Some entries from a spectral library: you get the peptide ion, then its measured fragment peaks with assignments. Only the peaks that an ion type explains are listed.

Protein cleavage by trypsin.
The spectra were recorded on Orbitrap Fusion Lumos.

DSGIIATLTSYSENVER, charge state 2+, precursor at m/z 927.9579
<pre>
#1 175.118 0.272 (y1)
#2 185.056 0.110 (b2-H2O)
#3 203.065 0.061 (b2)
#4 242.077 0.570 (b3-H2O)
#5 243.077 0.063 (b3-H2O iso1)
#6 258.144 0.090 (int SGI)
#7 260.086 0.254 (b3)
#8 304.160 0.094 (y2)
#9 345.176 0.416 (a4)
#10 355.159 0.062 (b4-H2O)
#11 373.171 0.592 (b4)
#12 486.255 0.080 (b5)
#13 517.275 0.137 (y4)
#14 640.334 0.082 (b7-H2O)
#15 733.345 0.133 (y6)
#16 896.410 0.319 (y7)
#17 983.443 0.468 (y8)
#18 1084.492 1.000 (y9)
#19 1197.571 0.563 (y10)
#20 1298.621 0.749 (y11)
#21 1352.636 0.057 (y12-NH3)
#22 1369.665 0.493 (y12)
#23 1482.734 0.192 (y13)
</pre>
Reliability: confident, 99%

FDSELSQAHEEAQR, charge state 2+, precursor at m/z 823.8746
<pre>
#1 110.071 0.023 (imm H)
#2 120.081 0.153 (imm F)
#3 175.119 0.106 (y1)
#4 189.087 0.027 (int SE-CO)
#5 199.071 0.029 (int SE-H2O)
#6 200.102 0.030 (int QA)
#7 203.066 0.023 (int DS)
#8 216.098 0.026 (int SQ)
#9 217.080 0.124 (int SE)
#10 235.108 0.083 (a2)
#11 263.102 0.233 (b2)
#12 303.177 0.046 (y2)
#13 312.154 0.027 (int SEL-H2O)
#14 330.165 0.088 (int SEL)
#15 332.121 0.115 (b3-H2O)
#16 350.134 0.163 (b3)
#17 374.214 0.151 (y3)
#18 420.701 0.020 (y7^2+)
#19 445.194 0.041 (int DSEL)
#20 451.182 0.046 (a4)
#21 461.166 0.135 (b4-H2O)
#22 479.177 0.107 (b4)
#23 503.257 0.168 (y4)
#24 519.244 0.027 (y9-H2O^2+)
#25 564.266 0.050 (a5)
#26 574.251 0.024 (b5-H2O)
#27 575.783 0.021 (y10-H2O^2+)
#28 576.275 0.022 (y10-NH3^2+)
#29 592.259 0.035 (b5)
#30 632.298 0.256 (y5)
#31 752.331 0.045 (y6-NH3)
#32 769.357 0.604 (y6)
#33 840.394 0.522 (y7)
#34 950.442 0.027 (y8-H2O)
#35 951.428 0.170 (y8-NH3)
#36 968.453 0.289 (y8)
#37 1015.438 0.026 (b9)
#38 1037.473 0.040 (y9-H2O)
#39 1038.461 0.091 (y9-NH3)
#40 1055.484 1.000 (y9)
#41 1144.488 0.031 (b10)
#42 1151.543 0.028 (y10-NH3)
#43 1168.568 0.419 (y10)
#44 1273.530 0.028 (b11)
#45 1279.607 0.023 (y11-H2O)
#46 1297.607 0.088 (y11)
#47 1366.623 0.068 (y12-H2O)
#48 1384.644 0.235 (y12)
#49 1499.666 0.072 (y13)
#50 1646.737 0.393 (parent)
</pre>
Reliability: confident, 99%

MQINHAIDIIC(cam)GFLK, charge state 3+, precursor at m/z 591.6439
<pre>
#1 104.053 0.600 (imm M)
#2 110.071 0.204 (imm H)
#3 120.081 0.211 (imm F)
#4 129.102 0.140 (y1-H2O)
#5 130.086 0.108 (y1-NH3)
#6 147.113 0.210 (y1)
#7 209.103 0.088 (int HA)
#8 243.080 0.100 (b2-NH3)
#9 252.109 0.107 (int NH)
#10 260.106 0.301 (b2)
#11 260.197 0.181 (y2)
#12 323.144 0.066 (int NHA)
#13 348.167 0.090 (b6^2+)
#14 365.128 0.366 (int C(cam)GF)
#15 365.192 0.125 (int INH)
#16 369.200 0.085 (y6^2+)
#17 407.269 0.059 (y3)
#18 436.231 0.133 (int INHA)
#19 437.217 0.089 (int HAID)
#20 462.223 0.065 (b8^2+)
#21 464.287 0.171 (y4)
#22 478.213 0.105 (int IC(cam)GF)
#23 607.297 0.065 (y5-NH3)
#24 624.292 0.298 (b5)
#25 624.315 1.000 (y5)
#26 643.850 0.162 (y11^2+)
#27 695.328 0.174 (b6)
#28 737.399 0.524 (y6)
#29 850.476 0.255 (y7)
#30 923.441 0.613 (b8)
#31 965.510 0.648 (y8)
#32 1036.529 0.139 (b9)
#33 1078.580 0.230 (y9)
#34 1149.613 0.163 (b10)
#35 1513.830 0.135 (y13)
#36 1624.862 0.405 (y14-NH3)
</pre>
Reliability: confident, 99%

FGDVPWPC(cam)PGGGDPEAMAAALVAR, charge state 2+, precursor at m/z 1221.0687
<pre>
#1 120.081 0.033 (imm F)
#2 155.081 0.010 (int PG)
#3 159.091 0.023 (imm W)
#4 175.118 0.023 (y1)
#5 230.096 0.088 (int PC(cam)-CO)
#6 246.156 0.018 (y2)
#7 256.144 0.127 (int PW-CO)
#8 258.090 0.166 (int PC(cam))
#9 284.139 0.176 (int PW)
#10 320.123 0.171 (b3)
#11 345.225 0.017 (y3)
#12 381.192 0.013 (int PWP)
#13 384.151 0.167 (int PGGGD)
#14 429.177 0.014 (int PEAM)
#15 444.165 0.012 (int WPC(cam))
#16 458.306 0.012 (y4)
#17 488.248 0.035 (a5)
#18 516.246 0.024 (b5)
#19 529.345 0.019 (y5)
#20 541.222 0.030 (int PWPC(cam))
#21 600.381 0.024 (y6)
#22 671.419 0.045 (y7)
#23 674.329 0.035 (a6)
#24 702.325 0.019 (b6)
#25 802.463 0.036 (y8)
#26 873.496 0.075 (y9)
#27 963.447 0.017 (y19^2+)
#28 1099.590 1.000 (y11)
#29 1214.608 0.010 (y12)
#30 1271.627 0.012 (y13)
#31 1328.658 0.026 (y14)
#32 1385.687 0.061 (y15)
#33 1482.732 0.712 (y16)
#34 1642.769 0.098 (y17)
#35 1739.816 0.396 (y18)
</pre>
Reliability: confident, 98%

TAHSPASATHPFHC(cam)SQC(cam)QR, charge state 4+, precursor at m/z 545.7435
<pre>
#1 110.071 0.646 (imm H)
#2 133.043 0.057 (imm C(cam))
#3 145.097 0.104 (a2)
#4 157.097 0.040 (int SP-CO)
#5 175.119 0.052 (y1)
#6 185.092 0.047 (int SP)
#7 209.104 0.037 (int AH)
#8 225.098 0.164 (int HS)
#9 235.117 0.036 (int HP)
#10 239.113 0.034 (int TH)
#11 292.140 0.045 (b3-H2O)
#12 296.136 0.035 (y4^2+)
#13 310.150 0.178 (b3)
#14 353.165 0.041 (b8-H2O^2+)
#15 382.186 0.051 (int HPF)
#16 397.181 0.121 (b4)
#17 419.669 0.054 (y6^2+)
#18 452.862 0.036 (y10^3+)
#19 463.208 0.135 (y3)
#20 472.224 0.037 (b10-H2O^2+)
#21 561.735 0.050 (y8^2+)
#22 565.271 0.061 (b6)
#23 591.266 0.159 (y4)
#24 624.282 0.035 (y16^3+)
#25 634.294 0.083 (b7-H2O)
#26 652.297 0.036 (b7)
#27 678.296 0.206 (y5)
#28 705.327 0.037 (b8-H2O)
#29 723.340 0.037 (b8)
#30 729.312 0.091 (y11^2+)
#31 806.381 0.062 (b9-H2O)
#32 824.388 0.045 (b9)
#33 835.354 0.033 (y14-NH3^2+)
#34 838.329 0.307 (y6)
#35 892.382 0.044 (y15^2+)
#36 975.387 0.259 (y7)
#37 1122.448 0.034 (y8)
#38 1201.488 0.063 (y9-H2O)
#39 1219.507 1.000 (y9)
#40 1338.557 0.119 (y10-H2O)
#41 1356.572 0.163 (y10)
#42 1528.666 0.084 (y12)
#43 1615.695 0.350 (y13)
#44 1686.726 0.283 (y14)
#45 1783.773 0.254 (y15)
#46 1989.855 0.280 (y17-H2O)
#47 2007.864 0.213 (y17)
</pre>
Reliability: confident, 99%